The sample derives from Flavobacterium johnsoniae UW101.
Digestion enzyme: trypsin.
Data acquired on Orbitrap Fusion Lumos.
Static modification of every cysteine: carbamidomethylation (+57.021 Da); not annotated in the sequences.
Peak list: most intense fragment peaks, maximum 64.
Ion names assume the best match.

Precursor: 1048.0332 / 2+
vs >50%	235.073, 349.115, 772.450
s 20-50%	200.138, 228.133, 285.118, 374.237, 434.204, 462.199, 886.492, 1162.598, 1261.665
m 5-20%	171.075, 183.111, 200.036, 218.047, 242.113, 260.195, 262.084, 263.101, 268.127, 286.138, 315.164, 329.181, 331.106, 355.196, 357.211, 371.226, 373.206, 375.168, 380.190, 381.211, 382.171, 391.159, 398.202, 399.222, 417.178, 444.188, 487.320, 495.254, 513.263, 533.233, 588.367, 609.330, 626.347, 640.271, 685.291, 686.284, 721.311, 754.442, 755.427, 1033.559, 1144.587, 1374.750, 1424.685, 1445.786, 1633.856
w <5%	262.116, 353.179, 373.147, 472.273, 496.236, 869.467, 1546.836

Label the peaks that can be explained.
y2 at 260.195, y3 at 374.237, y4 at 487.320, y5 at 588.367, y7 at 772.450, y8 at 886.492, y9 at 1033.559, y10 at 1162.598, y11 at 1261.665, y12 at 1374.750, y13 at 1445.786, y14 at 1546.836, y15 at 1633.856, b2 at 235.073, b3 at 349.115, b4 at 462.199, b7 at 721.311, y3-NH3 at 357.211, y7-H2O at 754.442, y7-NH3 at 755.427, y8-NH3 at 869.467, y10-H2O at 1144.587, b2-CH4SO at 171.075, b3-CH4SO at 285.118, b3-H2O at 331.106, b4-CH4SO at 398.202, b4-H2O at 444.188, a4 at 434.204, internal NI-CO at 200.138, internal NI at 228.133, internal M(ox)N at 262.084, internal FN at 262.116, internal PST-H2O at 268.127, internal PST at 286.138, internal NIS at 315.164, internal TIN at 329.181, internal EFN-H2O at 373.147, internal ISTA at 373.206, internal M(ox)NI at 375.168, internal EFN at 391.159, internal PSTI at 399.222, internal PSTIN at 513.263, internal PSTINL at 626.347

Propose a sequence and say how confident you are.
SM(ox)NISTALVEFNPSTINLK (confidence 99%)

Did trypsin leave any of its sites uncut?
No site was missed.

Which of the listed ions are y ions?
y2, y3, y4, y5, y7, y8, y9, y10, y11, y12, y13, y14 and y15.

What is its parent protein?
AsmA family protein (Fjoh_1716, A5FJ68), residues 455 to 473.